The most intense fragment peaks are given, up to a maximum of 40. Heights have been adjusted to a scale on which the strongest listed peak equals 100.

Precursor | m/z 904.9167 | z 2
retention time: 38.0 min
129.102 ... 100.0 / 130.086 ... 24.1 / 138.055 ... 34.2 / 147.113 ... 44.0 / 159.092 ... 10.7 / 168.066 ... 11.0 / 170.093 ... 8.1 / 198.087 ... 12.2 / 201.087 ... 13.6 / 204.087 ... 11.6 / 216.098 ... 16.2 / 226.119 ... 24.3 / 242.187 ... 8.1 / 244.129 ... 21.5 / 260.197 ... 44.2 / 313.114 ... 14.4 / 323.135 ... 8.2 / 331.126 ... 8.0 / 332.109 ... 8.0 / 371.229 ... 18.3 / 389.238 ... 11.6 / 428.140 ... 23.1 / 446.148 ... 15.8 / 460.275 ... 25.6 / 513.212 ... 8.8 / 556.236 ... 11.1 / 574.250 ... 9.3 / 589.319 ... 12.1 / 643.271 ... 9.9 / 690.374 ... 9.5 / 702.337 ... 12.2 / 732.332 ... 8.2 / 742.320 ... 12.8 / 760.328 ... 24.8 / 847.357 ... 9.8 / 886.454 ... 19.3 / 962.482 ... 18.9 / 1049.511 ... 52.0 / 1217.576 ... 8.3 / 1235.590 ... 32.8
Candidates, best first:
1. GGTDDKWSGTNTEAELK | 99%
Modified residues: none | Chemical formula: C75H117N21O31 | Calculated mass: 1807.8224 Da | Bonds covered: 12 of 16 | From protein: Sulfatase-modifying factor enzyme-like domain-containing protein (TDE_2269, Q73KE9) | Position in protein: 211-227 | Neutral mass: 1807.819 Da
Peak identities: y1-H2O at 129.102 | y1-NH3 at 130.086 | y1 at 147.113 | immonium W at 159.092 | b3-H2O at 198.087 | int. EA at 201.087 | b3 at 216.098 | y2-H2O at 242.187 | int. DK at 244.129 | y2 at 260.197 | b4-H2O at 313.114 | b4 at 331.126 | int. TDD at 332.109 | y3-H2O at 371.229 | y3 at 389.238 | b5-H2O at 428.140 | b5 at 446.148 | y4 at 460.275 | b6-H2O at 556.236 | b6 at 574.250 | y5 at 589.319 | y6 at 690.374 | a7 at 732.332 | b7-H2O at 742.320 | b7 at 760.328 | b8 at 847.357 | y9 at 962.482 | y10 at 1049.511 | y11-H2O at 1217.576 | y11 at 1235.590

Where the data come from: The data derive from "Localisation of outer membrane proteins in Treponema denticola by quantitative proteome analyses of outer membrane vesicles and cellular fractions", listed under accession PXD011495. The material is from Treponema denticola ATCC 35405. The proteins were cleaved with trypsin. Which instrument? Q Exactive.